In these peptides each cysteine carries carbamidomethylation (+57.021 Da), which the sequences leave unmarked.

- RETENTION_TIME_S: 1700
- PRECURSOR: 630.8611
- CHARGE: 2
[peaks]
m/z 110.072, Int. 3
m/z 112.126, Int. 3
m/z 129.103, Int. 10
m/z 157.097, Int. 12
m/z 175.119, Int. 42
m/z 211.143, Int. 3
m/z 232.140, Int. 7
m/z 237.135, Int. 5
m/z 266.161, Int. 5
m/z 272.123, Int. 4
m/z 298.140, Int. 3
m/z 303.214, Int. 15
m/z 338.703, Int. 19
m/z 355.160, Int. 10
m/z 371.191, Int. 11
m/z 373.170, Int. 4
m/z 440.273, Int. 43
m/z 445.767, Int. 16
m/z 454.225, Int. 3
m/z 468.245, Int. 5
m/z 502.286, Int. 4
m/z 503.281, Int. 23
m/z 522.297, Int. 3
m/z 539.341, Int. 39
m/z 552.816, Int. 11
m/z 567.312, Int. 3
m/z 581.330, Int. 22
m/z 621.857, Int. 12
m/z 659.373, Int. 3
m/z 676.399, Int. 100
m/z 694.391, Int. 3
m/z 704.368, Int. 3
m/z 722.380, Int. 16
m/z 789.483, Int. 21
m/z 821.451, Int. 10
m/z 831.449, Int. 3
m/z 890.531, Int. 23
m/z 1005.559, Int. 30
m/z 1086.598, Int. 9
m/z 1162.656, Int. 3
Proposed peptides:
  VGVDTIHVHKR	99%
Elemental formula: C55H93N19O15
Monoisotopic mass: 1259.7099 Da
Error: -1.7 ppm
Explained intensity: 93%
Protein match: Chymotrypsin-C (CTRC, Q99895)
Position in protein: 102-112
Taxon: Homo sapiens
Precursor neutral mass: 1259.708 Da
Order not shown by the fragments: none
Ion assignments: 676.399 = y5, 440.273 = y3, 175.119 = y1, 539.341 = y4, 1005.559 = y8, 890.531 = y7, 503.281 = y8++, 581.330 = y10++, 789.483 = y6, 338.703 = y5++, 445.767 = y7++, 722.380 = b7, 303.214 = y2, 621.857 = p-H2O++, 157.097 = b2, 371.191 = b4, 552.816 = y9++, 129.103 = a2, 821.451 = b8, 1086.598 = b10, 237.135 = internal HV, 266.161 = internal HK, 373.170 = internal GVDT, 502.286 = internal HVHK, 272.123 = internal GVD, 659.373 = y5-NH3, 567.312 = b6-H2O, 694.391 = a7, 110.072 = immonium H, 704.368 = b7-H2O, 454.225 = b5-H2O

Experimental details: Organism of origin: Homo sapiens. Precursor fragmentation: HCD.